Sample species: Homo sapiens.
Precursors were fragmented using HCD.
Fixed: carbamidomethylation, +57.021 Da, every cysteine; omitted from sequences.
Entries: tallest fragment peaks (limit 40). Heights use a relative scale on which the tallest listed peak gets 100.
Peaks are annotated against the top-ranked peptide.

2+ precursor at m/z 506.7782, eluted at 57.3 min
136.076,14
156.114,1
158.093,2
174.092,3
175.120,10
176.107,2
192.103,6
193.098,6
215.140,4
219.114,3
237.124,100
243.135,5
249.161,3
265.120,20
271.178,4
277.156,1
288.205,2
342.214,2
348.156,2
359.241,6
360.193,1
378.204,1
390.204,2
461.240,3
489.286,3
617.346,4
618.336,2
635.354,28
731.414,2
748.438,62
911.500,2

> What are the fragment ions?
136.076 is imm Y, 158.093 is y1-NH3, 175.120 is y1, 215.140 is int(LE-CO), 219.114 is int(FA), 237.124 is a2, 243.135 is int(LE), 249.161 is int(YL-CO), 265.120 is b2, 271.178 is y2-NH3, 277.156 is int(YL), 288.205 is y2, 342.214 is y3-NH3, 348.156 is int(EFA), 359.241 is y3, 360.193 is b3-H2O, 378.204 is b3, 390.204 is int(LEF), 461.240 is int(LEFA), 489.286 is y4-NH3, 617.346 is y5-H2O, 635.354 is y5, 731.414 is y6-NH3, 748.438 is y6, 911.500 is y7

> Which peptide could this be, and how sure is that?
TYLEFAIR (99%)

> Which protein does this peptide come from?
Probable bifunctional dTTP/UTP pyrophosphatase/methyltransferase protein (ASMTL, O95671), residues 389 to 396.

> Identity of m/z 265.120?
For m/z 265.120, the assignment is b2: the first 2 residues (TY), charge 1+.

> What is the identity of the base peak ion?
At m/z 237.124: a2, corresponding to the first 2 residues (TY), charge 1+, minus CO.